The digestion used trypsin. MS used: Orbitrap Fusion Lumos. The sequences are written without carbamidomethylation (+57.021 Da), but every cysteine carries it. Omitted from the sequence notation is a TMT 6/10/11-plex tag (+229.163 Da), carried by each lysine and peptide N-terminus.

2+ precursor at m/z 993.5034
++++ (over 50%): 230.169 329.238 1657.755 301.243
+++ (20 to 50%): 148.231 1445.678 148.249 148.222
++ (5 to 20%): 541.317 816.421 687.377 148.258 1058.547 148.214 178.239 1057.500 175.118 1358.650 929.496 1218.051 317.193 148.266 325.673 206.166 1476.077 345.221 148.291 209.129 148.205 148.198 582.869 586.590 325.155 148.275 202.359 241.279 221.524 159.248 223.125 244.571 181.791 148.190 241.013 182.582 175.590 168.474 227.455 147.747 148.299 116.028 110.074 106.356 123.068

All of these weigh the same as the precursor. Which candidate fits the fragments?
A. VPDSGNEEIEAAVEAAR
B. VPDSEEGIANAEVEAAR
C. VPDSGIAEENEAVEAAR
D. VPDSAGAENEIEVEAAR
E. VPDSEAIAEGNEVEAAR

A

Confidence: 99%
Fragment assignments: y(1) (175.118), cleaved tag (230.169), a(1) (301.243), y(3) (317.193), b(1) (329.238), b(3) (541.317), y(7) (687.377), y(8) (816.421), y(9) (929.496), b(8) (1057.500), y(10) (1058.547), y(13) (1358.650), y(14) (1445.678), y(16) (1657.755)